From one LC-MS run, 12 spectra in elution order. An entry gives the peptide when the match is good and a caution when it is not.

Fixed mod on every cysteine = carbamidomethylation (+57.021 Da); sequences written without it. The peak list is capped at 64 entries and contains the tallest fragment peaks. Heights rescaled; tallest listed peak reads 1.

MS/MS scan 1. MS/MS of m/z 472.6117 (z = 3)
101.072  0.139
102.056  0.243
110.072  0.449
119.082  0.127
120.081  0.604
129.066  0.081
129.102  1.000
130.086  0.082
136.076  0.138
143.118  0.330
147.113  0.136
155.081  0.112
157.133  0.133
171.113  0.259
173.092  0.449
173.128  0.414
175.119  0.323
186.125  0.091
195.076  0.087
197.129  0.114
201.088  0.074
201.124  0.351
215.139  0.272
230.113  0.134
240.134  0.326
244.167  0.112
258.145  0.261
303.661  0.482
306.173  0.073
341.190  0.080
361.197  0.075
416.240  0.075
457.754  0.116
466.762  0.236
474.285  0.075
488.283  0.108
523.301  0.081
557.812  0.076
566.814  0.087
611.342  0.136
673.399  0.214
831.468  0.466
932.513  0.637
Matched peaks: 175.119 is y1, 488.283 is y4, 673.399 is y6, 831.468 is y8, 416.240 is y8^2, 932.513 is y9, 466.762 is y9^2, 523.301 is y10^2, 566.814 is y11^2, 171.113 is b2, 457.754 is y9-H2O^2, 557.812 is y11-H2O^2, 143.118 is a2, 240.134 is int. GLS-H2O, 258.145 is int. GLS, 102.056 is imm. E
Sequence: LGLSLTGTGKELAR
Confidence: 99%

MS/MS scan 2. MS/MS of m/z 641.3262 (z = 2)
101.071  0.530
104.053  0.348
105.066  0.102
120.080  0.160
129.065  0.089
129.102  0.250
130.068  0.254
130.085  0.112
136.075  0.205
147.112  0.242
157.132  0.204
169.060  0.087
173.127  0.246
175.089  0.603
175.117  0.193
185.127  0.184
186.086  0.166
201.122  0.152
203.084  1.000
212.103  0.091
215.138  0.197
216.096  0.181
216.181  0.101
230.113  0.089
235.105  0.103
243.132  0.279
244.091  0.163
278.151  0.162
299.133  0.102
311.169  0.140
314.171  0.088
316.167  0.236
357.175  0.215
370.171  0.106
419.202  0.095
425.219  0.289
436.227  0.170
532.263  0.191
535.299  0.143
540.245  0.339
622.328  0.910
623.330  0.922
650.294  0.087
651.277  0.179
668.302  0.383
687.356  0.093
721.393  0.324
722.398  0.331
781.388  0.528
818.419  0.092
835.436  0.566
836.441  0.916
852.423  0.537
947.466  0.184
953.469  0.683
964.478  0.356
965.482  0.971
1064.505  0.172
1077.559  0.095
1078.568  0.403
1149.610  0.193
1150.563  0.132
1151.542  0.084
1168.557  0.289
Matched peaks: 147.112 is y1, 278.151 is y2, 425.219 is y3, 540.245 is y4, 668.302 is y5, 781.388 is y6, 852.423 is y7, 953.469 is y8, 1168.557 is y10, 201.122 is b2, 129.102 is y1-H2O, 130.085 is y1-NH3, 650.294 is y5-H2O, 651.277 is y5-NH3, 1064.505 is y9-NH3, 532.263 is y9-H2O^2, 1151.542 is y10-NH3, 311.169 is b3-H2O, 173.127 is a2, 357.175 is int. LQD, 101.071 is imm. Q, 104.053 is imm. M, 120.080 is imm. F
Sequence: ISQTALQDFMK
Confidence: 99%

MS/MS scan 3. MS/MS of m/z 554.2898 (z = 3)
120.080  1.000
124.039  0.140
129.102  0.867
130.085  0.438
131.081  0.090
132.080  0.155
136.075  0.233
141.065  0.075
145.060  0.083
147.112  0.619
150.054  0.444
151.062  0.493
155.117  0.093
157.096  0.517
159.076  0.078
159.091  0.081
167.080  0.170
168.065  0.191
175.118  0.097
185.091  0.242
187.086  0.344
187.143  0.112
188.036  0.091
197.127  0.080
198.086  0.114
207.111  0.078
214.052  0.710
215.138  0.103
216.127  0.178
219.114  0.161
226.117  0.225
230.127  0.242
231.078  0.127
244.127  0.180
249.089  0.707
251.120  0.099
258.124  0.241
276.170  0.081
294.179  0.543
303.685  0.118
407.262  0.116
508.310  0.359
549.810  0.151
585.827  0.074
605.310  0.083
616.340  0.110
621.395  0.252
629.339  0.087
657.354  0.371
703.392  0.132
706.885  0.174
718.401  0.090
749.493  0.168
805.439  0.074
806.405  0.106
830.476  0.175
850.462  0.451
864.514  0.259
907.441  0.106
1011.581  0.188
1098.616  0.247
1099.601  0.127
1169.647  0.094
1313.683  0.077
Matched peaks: 147.112 is y1, 294.179 is y2, 407.262 is y3, 508.310 is y4, 621.395 is y5, 749.493 is y6, 864.514 is y7, 1011.581 is y8, 1098.616 is y9, 549.810 is y9^2, 1169.647 is y10, 657.354 is y12^2, 706.885 is y13^2, 249.089 is b2, 129.102 is y1-H2O, 130.085 is y1-NH3, 276.170 is y2-H2O, 185.091 is b2-CH4SO, 231.078 is b2-H2O, 226.117 is int. VGS-H2O, 244.127 is int. VGS, 120.080 is imm. F
Sequence: TM(+15.99)VGSASFDKITLFK
Confidence: 99%

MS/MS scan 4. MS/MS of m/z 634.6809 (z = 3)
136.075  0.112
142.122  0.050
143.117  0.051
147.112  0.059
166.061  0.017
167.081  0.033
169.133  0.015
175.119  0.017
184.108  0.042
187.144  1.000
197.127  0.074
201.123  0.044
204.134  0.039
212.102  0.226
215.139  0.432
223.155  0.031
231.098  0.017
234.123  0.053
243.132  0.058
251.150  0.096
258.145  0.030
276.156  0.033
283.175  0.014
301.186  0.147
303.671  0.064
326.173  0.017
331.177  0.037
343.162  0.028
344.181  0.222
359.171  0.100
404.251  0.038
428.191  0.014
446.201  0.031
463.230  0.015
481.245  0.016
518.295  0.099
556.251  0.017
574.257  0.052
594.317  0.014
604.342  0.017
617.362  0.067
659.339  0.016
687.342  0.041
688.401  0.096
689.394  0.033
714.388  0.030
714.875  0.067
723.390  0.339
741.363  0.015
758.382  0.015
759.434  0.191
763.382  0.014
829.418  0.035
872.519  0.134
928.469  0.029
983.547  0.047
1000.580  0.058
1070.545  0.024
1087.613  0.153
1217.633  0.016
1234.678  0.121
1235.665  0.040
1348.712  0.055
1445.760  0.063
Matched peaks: 147.112 is y1, 276.156 is y2, 404.251 is y3, 518.295 is y4, 617.362 is y5, 688.401 is y6, 759.434 is y7, 872.519 is y8, 1000.580 is y9, 1087.613 is y10, 1234.678 is y11, 1348.712 is y12, 1445.760 is y13, 723.390 is y13^2, 215.139 is b2, 344.181 is b3, 258.145 is y2-H2O, 983.547 is y9-NH3, 714.388 is y13-H2O^2, 714.875 is y13-NH3^2, 197.127 is b2-H2O, 326.173 is b3-H2O, 187.144 is a2, 184.108 is int. PN-CO, 212.102 is int. PN, 243.132 is int. IE, 359.171 is int. PNF, 446.201 is int. PNFS, 687.342 is int. PNFSQL
Sequence: TIEIPNFSQLAAVNKEK
Confidence: 99%

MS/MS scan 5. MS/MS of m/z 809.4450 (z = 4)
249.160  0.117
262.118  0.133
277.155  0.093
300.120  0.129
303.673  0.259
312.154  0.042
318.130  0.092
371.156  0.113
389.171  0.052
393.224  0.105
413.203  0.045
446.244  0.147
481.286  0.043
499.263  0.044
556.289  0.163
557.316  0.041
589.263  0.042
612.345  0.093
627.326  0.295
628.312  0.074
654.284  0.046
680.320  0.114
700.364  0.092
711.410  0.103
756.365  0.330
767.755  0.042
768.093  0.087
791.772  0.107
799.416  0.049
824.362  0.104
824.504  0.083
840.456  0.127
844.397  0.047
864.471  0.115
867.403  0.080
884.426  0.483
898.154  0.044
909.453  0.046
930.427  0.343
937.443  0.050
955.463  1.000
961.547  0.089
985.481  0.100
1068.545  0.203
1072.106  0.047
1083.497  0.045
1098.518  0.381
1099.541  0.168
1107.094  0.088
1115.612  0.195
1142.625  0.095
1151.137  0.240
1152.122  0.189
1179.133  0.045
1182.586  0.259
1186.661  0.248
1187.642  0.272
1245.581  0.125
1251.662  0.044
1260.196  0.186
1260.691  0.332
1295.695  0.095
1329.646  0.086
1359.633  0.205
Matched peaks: 499.263 is y4, 612.345 is y5, 711.410 is y6, 824.504 is y7, 961.547 is y8, 481.286 is y8^2, 1072.106 is y19^2, 1115.612 is y20^2, 1151.137 is y21^2, 767.755 is y21^3, 1186.661 is y22^2, 1260.196 is y23^2, 840.456 is y23^3, 1295.695 is y24^2, 1107.094 is y20-NH3^2, 1142.625 is y21-NH3^2, 1251.662 is y23-NH3^2, 627.326 is b6-H2O, 300.120 is int. SET-H2O, 318.130 is int. SET, 768.093 is y21^3 13C, 1260.691 is y23^2 13C
Sequence: TIISETAFAASTQESRPILTGVHLVLTNHK
Confidence: 90%
Likely also present: YIISHSNDPAFNIAQEAYAFR [z=3] - 277.155 is b2, 393.224 is y3, 556.289 is y4, 756.365 is y6, 884.426 is y7, 930.427 is b8, 955.463 is y8, 1068.545 is y9, 1098.518 is b10, 1182.586 is y10, 1245.581 is b11, 1359.633 is b12

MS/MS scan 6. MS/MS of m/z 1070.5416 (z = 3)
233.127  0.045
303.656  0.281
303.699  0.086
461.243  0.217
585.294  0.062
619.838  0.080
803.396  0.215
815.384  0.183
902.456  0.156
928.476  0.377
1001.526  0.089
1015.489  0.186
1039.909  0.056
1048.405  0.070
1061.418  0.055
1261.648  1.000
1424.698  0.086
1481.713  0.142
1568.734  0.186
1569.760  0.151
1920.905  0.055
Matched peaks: 461.243 is y4, 803.396 is y7, 902.456 is y8, 1001.526 is y9, 1261.648 is y11, 1424.698 is y12, 1481.713 is y13, 1568.734 is y14, 1569.760 is y27^2, 585.294 is b5, 815.384 is b7, 928.476 is b8, 1015.489 is b9, 619.838 is b11-H2O^2
Sequence: ARDLETEISKLQQESGYPYVVNIDTANR
Confidence: 90%

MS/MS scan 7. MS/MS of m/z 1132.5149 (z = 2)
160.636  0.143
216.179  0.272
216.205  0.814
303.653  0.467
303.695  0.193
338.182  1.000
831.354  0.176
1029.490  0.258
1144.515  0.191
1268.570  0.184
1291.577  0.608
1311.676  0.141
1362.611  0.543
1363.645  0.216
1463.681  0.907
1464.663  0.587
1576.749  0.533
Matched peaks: 338.182 is y2, 831.354 is y6, 1029.490 is y8, 1144.515 is y9, 1291.577 is y10, 1362.611 is y11, 1463.681 is y12, 1576.749 is y13
Sequence: MNQDAQLTAFDVVNTYDYR
Confidence: 90%

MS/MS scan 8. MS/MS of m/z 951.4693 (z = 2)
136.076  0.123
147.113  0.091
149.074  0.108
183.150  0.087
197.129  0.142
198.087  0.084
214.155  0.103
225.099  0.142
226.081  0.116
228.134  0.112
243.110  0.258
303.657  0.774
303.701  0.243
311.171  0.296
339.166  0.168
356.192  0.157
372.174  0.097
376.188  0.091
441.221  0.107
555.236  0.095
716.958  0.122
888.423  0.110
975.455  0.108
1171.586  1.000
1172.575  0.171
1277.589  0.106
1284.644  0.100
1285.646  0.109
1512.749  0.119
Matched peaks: 147.113 is y1, 975.455 is y8, 1171.586 is y10, 1284.644 is y11, 243.110 is b2, 356.192 is b3, 225.099 is b2-H2O, 226.081 is b2-NH3, 339.166 is b3-NH3, 197.129 is int. PV, 228.134 is int. NL, 311.171 is int. PVN, 372.174 is int. EIE, 376.188 is int. LFD, 555.236 is int. PVNDE, 1285.646 is y11 13C
Sequence: QNLFDLPVNDEIEEVK
Confidence: 90%

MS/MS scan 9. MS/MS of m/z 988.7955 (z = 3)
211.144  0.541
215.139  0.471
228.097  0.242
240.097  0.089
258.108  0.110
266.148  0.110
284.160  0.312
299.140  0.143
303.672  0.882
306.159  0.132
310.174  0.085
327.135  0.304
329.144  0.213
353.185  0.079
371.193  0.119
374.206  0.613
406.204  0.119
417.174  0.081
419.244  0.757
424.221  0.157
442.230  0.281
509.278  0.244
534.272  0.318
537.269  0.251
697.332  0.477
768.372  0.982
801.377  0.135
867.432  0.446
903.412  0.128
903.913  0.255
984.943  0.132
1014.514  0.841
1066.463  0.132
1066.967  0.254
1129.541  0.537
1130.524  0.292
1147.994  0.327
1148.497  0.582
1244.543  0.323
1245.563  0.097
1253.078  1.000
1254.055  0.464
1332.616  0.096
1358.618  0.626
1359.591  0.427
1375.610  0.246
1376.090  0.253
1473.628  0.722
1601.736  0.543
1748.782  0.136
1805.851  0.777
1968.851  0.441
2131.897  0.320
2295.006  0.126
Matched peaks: 306.159 is y2, 419.244 is y3, 534.272 is y4, 697.332 is y5, 768.372 is y6, 867.432 is y7, 1014.514 is y8, 1129.541 is y9, 1244.543 is y10, 1358.618 is y11, 1473.628 is y12, 1601.736 is y13, 801.377 is y13^2, 1748.782 is y14, 1805.851 is y15, 903.412 is y15^2, 1968.851 is y16, 984.943 is y16^2, 1066.463 is y17^2, 2295.006 is y18, 1147.994 is y18^2, 1253.078 is y20^2, 1375.610 is y23^2, 215.139 is b2, 284.160 is b3-H2O, 371.193 is b4-H2O, 442.230 is b5-H2O, 211.144 is int. PI, 299.140 is int. YY-CO, 327.135 is int. YY, 374.206 is int. PIY, 537.269 is int. PIYY, 903.913 is y15^2 13C, 1066.967 is y17^2 13C, 1148.497 is y18^2 13C
Sequence: LTSSAPIYYYGFKDNDDFVAYDIMR
Confidence: 99%

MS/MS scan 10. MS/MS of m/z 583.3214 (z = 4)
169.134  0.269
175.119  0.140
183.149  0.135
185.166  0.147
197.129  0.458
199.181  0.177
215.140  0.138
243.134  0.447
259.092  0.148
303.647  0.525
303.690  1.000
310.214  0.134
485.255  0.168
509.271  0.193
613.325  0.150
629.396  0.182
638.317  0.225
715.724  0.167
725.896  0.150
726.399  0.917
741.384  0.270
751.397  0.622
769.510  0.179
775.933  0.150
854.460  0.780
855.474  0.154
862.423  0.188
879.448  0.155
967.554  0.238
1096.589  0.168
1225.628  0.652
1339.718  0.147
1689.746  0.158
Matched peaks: 509.271 is y4, 638.317 is y5, 751.397 is y6, 879.448 is y7, 613.325 is b5, 741.384 is b6, 854.460 is b7, 967.554 is b8, 1096.589 is b9, 1225.628 is b10, 726.399 is b12^2, 862.423 is y7-NH3, 185.166 is a2, 243.134 is int. LE, 259.092 is int. EE, 485.255 is int. LLEE
Sequence: VLRDEQLLEELIQLEAYQK
Confidence: 99%

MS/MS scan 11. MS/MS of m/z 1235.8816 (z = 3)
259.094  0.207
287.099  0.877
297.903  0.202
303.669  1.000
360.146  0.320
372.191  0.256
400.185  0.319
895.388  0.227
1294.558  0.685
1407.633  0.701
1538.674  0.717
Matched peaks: 287.099 is b3, 400.185 is b4, 1294.558 is b12, 1407.633 is b13, 1538.674 is b14
Sequence: DGNIIEQGSHDQLMAENGFYADLYNSQFTEEVA
Confidence: 60%
Not ruled out: something else (40%)

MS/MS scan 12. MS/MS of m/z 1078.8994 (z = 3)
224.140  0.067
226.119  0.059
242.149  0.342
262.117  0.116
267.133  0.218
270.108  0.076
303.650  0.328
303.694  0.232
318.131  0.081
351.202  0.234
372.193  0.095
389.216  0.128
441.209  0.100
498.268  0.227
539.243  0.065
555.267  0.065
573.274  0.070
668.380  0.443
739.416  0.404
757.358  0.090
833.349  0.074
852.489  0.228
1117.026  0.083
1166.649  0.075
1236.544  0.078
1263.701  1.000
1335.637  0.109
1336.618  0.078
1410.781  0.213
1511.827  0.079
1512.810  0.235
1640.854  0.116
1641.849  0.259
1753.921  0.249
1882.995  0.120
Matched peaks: 351.202 is y3, 498.268 is y4, 668.380 is y6, 739.416 is y7, 852.489 is y8, 1166.649 is y11, 1263.701 is y12, 1410.781 is y13, 1511.827 is y14, 1640.854 is y15, 1753.921 is y16, 242.149 is b2, 389.216 is b3, 224.140 is b2-H2O, 372.193 is b3-NH3, 573.274 is b5-NH3, 1236.544 is b11-H2O, 1335.637 is b12-H2O, 1336.618 is b12-NH3, 262.117 is int. FN
Sequence: QLFNSTTANYNVKLETFPSNLIAGLFGFK
Confidence: 90%

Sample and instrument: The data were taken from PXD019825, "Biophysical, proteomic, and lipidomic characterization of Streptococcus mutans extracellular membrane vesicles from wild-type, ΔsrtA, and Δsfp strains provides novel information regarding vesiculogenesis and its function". The sample was sourced from Streptococcus mutans serotype C. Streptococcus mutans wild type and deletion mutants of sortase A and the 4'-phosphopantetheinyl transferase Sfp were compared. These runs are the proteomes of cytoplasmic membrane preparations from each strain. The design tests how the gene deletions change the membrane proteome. The proteins were cleaved with trypsin. Data were collected on Q Exactive HF.